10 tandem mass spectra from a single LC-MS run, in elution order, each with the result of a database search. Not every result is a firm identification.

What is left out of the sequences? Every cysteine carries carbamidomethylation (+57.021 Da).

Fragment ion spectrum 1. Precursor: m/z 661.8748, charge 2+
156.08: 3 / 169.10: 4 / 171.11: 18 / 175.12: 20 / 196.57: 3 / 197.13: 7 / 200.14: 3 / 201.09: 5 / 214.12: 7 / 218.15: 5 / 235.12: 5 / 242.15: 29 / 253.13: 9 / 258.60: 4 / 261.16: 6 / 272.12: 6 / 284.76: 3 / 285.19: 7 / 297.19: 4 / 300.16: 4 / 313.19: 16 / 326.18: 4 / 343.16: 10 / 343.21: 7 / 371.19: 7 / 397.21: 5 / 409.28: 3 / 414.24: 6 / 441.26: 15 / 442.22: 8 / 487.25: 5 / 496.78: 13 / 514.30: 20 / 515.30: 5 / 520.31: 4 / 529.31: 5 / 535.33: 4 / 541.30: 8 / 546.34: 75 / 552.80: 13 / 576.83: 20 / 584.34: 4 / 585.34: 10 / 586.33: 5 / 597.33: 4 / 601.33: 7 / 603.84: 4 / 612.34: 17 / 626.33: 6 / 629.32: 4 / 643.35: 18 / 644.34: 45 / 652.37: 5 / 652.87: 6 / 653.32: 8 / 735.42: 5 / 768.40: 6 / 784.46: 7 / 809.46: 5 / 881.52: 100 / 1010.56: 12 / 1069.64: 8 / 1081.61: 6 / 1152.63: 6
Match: VAAAQ[+0.9840]PAKAPQAAK
How sure: firm, 99%
Formula: C58H99N17O18; Error: -0.3 ppm
Peak assignments: 169.10 [int(PA)], 171.11 [b2], 200.14 [y2-H2O], 201.09 [int(AQ[+0.9840])], 214.12 [int(AAA)], 218.15 [y2], 242.15 [b3], 272.12 [int(AAQ[+0.9840])], 285.19 [a4], 297.19 [int(PAK)], 313.19 [b4], 343.16 [int(AAAQ[+0.9840])], 441.26 [y9²⁺], 514.30 [y5], 541.30 [y11²⁺], 576.83 [y12²⁺], 585.34 [y6], 612.34 [y13²⁺], 652.87 [parent-H2O²⁺], 784.46 [y8], 881.52 [y9], 1010.56 [y10], 1081.61 [y11], 1152.63 [y12]

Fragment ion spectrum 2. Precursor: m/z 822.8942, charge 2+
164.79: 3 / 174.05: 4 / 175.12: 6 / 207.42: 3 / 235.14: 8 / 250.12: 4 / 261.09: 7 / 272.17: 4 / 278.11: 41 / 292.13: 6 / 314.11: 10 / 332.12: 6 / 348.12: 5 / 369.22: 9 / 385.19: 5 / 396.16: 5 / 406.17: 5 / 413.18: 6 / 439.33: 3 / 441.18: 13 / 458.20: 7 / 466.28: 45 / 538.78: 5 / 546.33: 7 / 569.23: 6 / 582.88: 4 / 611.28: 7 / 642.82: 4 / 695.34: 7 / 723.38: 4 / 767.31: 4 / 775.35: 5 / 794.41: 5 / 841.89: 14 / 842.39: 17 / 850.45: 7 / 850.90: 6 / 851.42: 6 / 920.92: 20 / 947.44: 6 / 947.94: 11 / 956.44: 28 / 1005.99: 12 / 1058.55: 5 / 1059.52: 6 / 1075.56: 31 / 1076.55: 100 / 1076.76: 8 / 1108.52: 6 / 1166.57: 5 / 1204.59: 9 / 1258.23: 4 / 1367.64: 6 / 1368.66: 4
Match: YNYQPQQQQ[+0.9840]PPPR
How sure: tentative, 50%
Competing matches: YNYQPQQQ[+0.9840]QPPPR, tentative, 40%
The peaks do not settle the modification site.
Peak assignments, taking the likeliest candidate: 175.12 [y1], 250.12 [a2], 261.09 [b2-NH3], 272.17 [y2], 278.11 [b2], 292.13 [int(YQ)], 369.22 [y3], 406.17 [int(NYQ)], 413.18 [a3], 441.18 [b3], 466.28 [y4], 538.78 [y9²⁺], 569.23 [b4], 611.28 [int(PQQQQ[+0.9840])], 723.38 [y6], 851.42 [y7], 1059.52 [y9-NH3], 1076.55 [y9], 1204.59 [y10]

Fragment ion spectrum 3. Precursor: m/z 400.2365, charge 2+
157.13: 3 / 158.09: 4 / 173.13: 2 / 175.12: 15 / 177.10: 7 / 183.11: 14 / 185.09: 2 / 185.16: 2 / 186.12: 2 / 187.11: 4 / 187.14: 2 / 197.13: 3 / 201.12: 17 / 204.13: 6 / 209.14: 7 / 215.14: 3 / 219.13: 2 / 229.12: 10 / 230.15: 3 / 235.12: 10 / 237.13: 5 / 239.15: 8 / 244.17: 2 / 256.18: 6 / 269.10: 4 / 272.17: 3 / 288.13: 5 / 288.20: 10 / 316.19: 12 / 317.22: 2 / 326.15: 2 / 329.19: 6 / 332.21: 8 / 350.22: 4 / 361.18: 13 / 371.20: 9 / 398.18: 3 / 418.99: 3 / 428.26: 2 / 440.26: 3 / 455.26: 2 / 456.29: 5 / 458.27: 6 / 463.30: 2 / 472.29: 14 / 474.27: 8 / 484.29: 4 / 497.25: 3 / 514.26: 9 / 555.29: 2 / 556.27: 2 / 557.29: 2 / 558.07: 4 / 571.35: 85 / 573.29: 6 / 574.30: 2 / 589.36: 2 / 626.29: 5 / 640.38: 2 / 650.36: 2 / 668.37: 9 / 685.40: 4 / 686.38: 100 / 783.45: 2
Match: LN[+0.9840]VRPSI
How sure: firm, 99%
Formula: C35H62N10O11; Error: -1.9 ppm
Peak assignments: 185.09 [int(PS)], 201.12 [a2], 219.13 [y2], 229.12 [b2], 256.18 [int(VR)], 316.19 [y3], 371.20 [int(N[+0.9840]VR)], 440.26 [int(VRPS)], 455.26 [y4-NH3], 456.29 [a4], 472.29 [y4], 484.29 [b4], 571.35 [y5], 640.38 [a6], 650.36 [b6-H2O], 668.37 [b6], 686.38 [y6]

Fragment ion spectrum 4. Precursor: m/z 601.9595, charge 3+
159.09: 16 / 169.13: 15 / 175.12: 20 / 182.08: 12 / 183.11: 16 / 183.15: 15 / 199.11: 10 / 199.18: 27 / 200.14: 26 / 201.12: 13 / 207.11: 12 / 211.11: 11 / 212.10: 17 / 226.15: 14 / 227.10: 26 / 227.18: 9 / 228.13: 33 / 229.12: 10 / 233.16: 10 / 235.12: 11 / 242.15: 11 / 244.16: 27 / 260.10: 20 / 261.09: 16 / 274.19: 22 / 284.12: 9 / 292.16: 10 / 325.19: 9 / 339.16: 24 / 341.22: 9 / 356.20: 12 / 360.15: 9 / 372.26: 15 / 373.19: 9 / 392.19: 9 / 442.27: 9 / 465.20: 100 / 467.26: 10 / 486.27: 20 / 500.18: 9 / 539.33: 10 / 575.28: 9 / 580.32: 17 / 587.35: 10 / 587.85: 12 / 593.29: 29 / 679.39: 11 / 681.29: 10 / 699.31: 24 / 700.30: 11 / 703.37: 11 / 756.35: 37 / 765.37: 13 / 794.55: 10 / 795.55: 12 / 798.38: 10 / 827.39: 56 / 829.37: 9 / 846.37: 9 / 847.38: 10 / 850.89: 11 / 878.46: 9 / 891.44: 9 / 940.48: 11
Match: QVQ[+0.9840]CISFIAYKPEGY
How sure: fair, 70%
Competing matches: Q[+0.9840]VQCISFIAYKPEGY, speculative, 25%
The peaks do not settle the modification site.
Peak assignments, taking the likeliest candidate: 182.08 [y1], 200.14 [a2], 211.11 [b2-NH3], 228.13 [b2], 284.12 [int(PEG)], 339.16 [b3-H2O], 465.20 [y4], 500.18 [b4-NH3], 575.28 [y5-H2O], 593.29 [y5], 699.31 [b6-H2O], 700.30 [b6-NH3], 756.35 [y6], 827.39 [y7], 940.48 [y8]

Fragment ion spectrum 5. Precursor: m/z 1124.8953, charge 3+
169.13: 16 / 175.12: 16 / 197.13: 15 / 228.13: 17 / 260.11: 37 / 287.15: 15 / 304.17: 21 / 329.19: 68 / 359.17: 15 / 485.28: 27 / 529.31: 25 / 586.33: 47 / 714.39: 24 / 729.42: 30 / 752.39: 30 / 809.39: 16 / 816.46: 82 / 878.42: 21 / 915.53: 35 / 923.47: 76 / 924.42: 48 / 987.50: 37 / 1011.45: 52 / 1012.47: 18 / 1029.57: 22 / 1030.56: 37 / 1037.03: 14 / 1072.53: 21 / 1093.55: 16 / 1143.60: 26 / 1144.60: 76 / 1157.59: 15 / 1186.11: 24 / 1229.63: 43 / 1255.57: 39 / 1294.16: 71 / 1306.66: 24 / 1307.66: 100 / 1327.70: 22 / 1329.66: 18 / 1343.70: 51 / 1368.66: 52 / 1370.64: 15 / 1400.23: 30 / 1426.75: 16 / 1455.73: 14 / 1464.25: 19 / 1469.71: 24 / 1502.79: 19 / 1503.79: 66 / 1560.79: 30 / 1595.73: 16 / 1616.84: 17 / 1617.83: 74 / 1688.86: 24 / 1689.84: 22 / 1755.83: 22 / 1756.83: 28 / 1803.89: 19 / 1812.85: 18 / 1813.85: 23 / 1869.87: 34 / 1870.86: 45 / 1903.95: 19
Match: FRPSSAYDSPFLTTNAGGPVYN[+0.9840]NVSSLTVGPR
How sure: fair, 65%
Competing matches: FRPSSAYDSPFLTTNAGGPVYNN[+0.9840]VSSLTVGPR, speculative, 30%
The peaks do not settle the modification site.
Peak assignments, taking the likeliest candidate: 169.13 [int(PV-CO)], 175.12 [y1], 197.13 [int(PV)], 287.15 [b2-NH3], 304.17 [b2], 329.19 [y3], 529.31 [y5], 729.42 [y7], 752.39 [y14²⁺], 809.39 [b7], 816.46 [y8], 878.42 [b16²⁺], 915.53 [y9], 924.42 [b8], 1011.45 [b9], 1029.57 [y10], 1144.60 [y11], 1255.57 [b11], 1307.66 [y12], 1368.66 [b12], 1469.71 [b13], 1503.79 [y14], 1560.79 [y15], 1617.83 [y16], 1688.86 [y17], 1755.83 [b16], 1756.83 [b16 13C], 1812.85 [b17], 1813.85 [b17 13C], 1869.87 [b18], 1903.95 [y19]

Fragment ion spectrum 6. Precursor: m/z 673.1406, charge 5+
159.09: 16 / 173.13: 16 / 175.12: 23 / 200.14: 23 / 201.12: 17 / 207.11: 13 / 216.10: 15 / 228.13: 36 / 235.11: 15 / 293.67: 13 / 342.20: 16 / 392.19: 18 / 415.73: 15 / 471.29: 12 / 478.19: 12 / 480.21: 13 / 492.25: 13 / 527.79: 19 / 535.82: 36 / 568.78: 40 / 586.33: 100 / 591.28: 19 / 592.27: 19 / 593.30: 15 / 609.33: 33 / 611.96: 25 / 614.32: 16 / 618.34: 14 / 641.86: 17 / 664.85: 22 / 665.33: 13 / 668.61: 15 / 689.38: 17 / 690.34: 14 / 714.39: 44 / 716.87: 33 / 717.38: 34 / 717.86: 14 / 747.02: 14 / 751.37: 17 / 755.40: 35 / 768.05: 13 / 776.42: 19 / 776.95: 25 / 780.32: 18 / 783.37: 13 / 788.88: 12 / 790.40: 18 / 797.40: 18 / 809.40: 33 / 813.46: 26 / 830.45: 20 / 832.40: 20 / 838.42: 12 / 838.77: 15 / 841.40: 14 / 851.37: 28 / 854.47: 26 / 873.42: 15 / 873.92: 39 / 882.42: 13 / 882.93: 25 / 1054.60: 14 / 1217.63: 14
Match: FSINGKPIYHFMGTSTFSQYTVVHDVSVAK via the M+1 peak
How sure: fair, 75%
Competing matches: FSIN[+0.9840]GKPIYHFMGTSTFSQYTVVHDVSVAK, speculative, 15%
The extra dalton could be deamidation or an isotope peak.
Peak assignments, taking the likeliest candidate: 200.14 [y2-H2O], 201.12 [y2-NH3], 207.11 [a2], 235.11 [b2], 527.79 [y10²⁺], 609.33 [y11²⁺], 618.34 [y6], 664.85 [y12-NH3²⁺], 716.87 [y13²⁺], 717.38 [y13²⁺ 13C], 755.40 [y7], 788.88 [b14-NH3²⁺], 790.40 [y14²⁺], 797.40 [b14²⁺], 832.40 [b15-NH3²⁺], 854.47 [y8], 882.42 [b16-H2O²⁺], 882.93 [b16-NH3²⁺], 1054.60 [y10], 1217.63 [y11]

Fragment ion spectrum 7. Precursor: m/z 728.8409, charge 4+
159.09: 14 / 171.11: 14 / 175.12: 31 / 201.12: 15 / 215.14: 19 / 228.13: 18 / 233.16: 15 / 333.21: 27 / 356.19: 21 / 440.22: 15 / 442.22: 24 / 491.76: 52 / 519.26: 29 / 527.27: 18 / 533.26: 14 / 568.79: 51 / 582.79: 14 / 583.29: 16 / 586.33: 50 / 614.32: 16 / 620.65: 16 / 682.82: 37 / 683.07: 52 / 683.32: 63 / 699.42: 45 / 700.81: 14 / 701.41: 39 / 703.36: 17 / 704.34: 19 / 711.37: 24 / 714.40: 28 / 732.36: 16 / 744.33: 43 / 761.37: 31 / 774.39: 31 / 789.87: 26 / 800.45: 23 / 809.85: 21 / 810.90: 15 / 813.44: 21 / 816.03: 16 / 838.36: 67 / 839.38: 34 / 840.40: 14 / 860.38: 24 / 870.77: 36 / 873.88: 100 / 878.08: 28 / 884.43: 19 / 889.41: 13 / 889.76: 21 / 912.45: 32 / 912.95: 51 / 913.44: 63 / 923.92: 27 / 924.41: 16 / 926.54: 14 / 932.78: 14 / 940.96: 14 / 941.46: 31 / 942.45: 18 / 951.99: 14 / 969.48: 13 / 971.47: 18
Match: none found

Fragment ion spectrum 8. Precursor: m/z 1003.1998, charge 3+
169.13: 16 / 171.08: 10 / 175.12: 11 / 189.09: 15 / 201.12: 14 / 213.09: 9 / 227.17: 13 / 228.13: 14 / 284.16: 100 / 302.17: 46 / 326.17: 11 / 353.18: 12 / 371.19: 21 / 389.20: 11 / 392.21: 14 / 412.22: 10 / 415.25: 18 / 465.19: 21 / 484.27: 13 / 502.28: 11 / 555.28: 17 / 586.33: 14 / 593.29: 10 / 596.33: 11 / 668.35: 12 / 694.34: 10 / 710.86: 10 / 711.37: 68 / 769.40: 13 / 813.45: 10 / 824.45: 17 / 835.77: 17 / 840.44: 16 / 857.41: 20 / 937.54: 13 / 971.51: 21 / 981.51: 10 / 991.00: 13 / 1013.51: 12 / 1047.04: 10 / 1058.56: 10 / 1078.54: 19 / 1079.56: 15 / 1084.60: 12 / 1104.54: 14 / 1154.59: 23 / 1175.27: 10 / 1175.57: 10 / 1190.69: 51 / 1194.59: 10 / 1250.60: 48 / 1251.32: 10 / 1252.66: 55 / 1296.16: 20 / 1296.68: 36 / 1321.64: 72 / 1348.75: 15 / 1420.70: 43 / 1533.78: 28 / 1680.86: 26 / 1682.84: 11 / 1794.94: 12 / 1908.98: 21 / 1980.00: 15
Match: STILSPVSQLADLFLVAGDTHATLYTGSK via the M+2 peak
How sure: firm, 99%
Formula: C135H217N33O44
Peak assignments: 171.08 [b2-H2O], 189.09 [b2], 201.12 [int(LS)], 227.17 [int(IL)], 228.13 [int(VAG)], 284.16 [b3-H2O], 302.17 [b3], 326.17 [y6-NH3²⁺], 371.19 [int(SPVS)], 392.21 [y4], 412.22 [y8-NH3²⁺], 415.25 [b4], 484.27 [b5-H2O], 502.28 [b5], 555.28 [y5], 668.35 [y6], 710.86 [y14²⁺], 769.40 [y7], 840.44 [y8], 981.51 [y19-H2O²⁺], 1047.04 [y20²⁺], 1078.54 [y10], 1154.59 [y22²⁺], 1175.57 [y11-H2O], 1250.60 [y12], 1252.66 [y24²⁺], 1296.16 [y25²⁺], 1321.64 [y13], 1420.70 [y14], 1533.78 [y15], 1680.86 [y16], 1908.98 [y18], 1980.00 [y19]

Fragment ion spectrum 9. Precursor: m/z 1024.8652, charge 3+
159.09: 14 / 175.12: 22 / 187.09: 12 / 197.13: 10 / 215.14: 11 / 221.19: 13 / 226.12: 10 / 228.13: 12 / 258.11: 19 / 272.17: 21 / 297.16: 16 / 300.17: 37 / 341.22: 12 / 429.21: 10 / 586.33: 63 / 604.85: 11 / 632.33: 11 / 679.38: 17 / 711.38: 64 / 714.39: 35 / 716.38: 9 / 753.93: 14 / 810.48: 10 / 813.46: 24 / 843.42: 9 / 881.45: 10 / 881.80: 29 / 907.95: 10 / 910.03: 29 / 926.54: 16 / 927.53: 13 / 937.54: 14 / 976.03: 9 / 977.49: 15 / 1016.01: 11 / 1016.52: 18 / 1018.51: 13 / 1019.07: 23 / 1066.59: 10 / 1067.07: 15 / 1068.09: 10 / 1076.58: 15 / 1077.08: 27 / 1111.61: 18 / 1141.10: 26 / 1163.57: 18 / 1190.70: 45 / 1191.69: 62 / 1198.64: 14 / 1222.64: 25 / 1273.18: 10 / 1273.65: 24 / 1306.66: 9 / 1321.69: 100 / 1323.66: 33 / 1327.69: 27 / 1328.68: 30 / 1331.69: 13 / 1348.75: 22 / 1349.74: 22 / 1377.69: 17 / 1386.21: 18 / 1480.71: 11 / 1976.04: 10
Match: LWEPTYEDSMSLIAQVPLVAAYVYRR via the M+2 peak
How sure: good, 90%
Formula: C142H216N34O40S
Peak assignments: 159.09 [W immonium], 175.12 [y1], 272.17 [a2], 300.17 [b2], 429.21 [b3], 881.45 [y7-NH3], 910.03 [y16²⁺], 1019.07 [y18²⁺], 1076.58 [y19²⁺], 1077.08 [y19²⁺ 13C], 1141.10 [y20²⁺], 1222.64 [y21²⁺], 1321.69 [y23²⁺], 1377.69 [y24-NH3²⁺], 1386.21 [y24²⁺]

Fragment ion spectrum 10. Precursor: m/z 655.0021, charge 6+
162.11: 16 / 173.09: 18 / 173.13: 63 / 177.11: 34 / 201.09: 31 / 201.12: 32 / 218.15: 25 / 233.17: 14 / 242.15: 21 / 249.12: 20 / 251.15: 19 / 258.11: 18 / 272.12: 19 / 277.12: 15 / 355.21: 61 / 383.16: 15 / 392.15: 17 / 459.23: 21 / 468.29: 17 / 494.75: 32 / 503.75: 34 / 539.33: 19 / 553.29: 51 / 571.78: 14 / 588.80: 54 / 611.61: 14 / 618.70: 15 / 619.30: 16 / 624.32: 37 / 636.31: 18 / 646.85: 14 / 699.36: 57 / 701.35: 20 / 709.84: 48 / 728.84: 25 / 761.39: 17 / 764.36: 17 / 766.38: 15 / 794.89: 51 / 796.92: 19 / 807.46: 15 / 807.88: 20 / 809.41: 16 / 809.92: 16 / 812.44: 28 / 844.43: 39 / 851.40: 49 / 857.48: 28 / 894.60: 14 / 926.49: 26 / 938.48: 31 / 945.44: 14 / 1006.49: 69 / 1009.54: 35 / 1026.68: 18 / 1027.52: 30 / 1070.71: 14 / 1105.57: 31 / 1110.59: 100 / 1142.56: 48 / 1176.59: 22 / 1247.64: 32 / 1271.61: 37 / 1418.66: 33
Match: TDLRFQSSAVAALQEAAEAYLVGLFEDTNLCAIHAK via the M+2 peak
How sure: firm, 99%
Formula: C173H272N46O56S
Peak assignments: 173.09 [int(EA-CO)], 201.09 [int(EA)], 201.12 [y2-NH3], 218.15 [y2], 242.15 [int(LQ)], 249.12 [int(FE-CO)], 251.15 [int(IH)], 258.11 [int(QE)], 272.12 [int(EAA)], 277.12 [int(FE)], 355.21 [y3], 392.15 [int(FED)], 459.23 [b8-H2O²⁺], 468.29 [y4], 494.75 [b9-H2O²⁺], 503.75 [b9²⁺], 539.33 [y5], 553.29 [b10²⁺], 571.78 [y10²⁺], 588.80 [b11²⁺], 624.32 [b12²⁺], 636.31 [y11²⁺], 699.36 [y6], 709.84 [y12²⁺], 761.39 [b6], 766.38 [y13²⁺], 794.89 [y14²⁺], 809.41 [b15²⁺], 812.44 [y7], 844.43 [y15²⁺], 926.49 [y8], 1006.49 [b9], 1009.54 [y9-H2O], 1027.52 [y9], 1105.57 [b10], 1142.56 [y10], 1176.59 [b11], 1247.64 [b12], 1271.61 [y11], 1418.66 [y12]

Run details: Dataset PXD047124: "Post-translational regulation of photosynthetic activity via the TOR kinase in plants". The sample is from Nicotiana benthamiana. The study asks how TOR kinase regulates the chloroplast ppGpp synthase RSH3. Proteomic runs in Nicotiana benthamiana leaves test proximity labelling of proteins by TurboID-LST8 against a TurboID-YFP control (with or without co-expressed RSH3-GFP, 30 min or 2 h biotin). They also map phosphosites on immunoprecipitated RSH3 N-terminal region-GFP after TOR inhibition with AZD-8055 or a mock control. Conditions of this sample: material: leaf; treatment: vehicle (DMSO). Digestion was done with trypsin. Spectra were acquired by HCD fragmentation; the instrument was Q Exactive.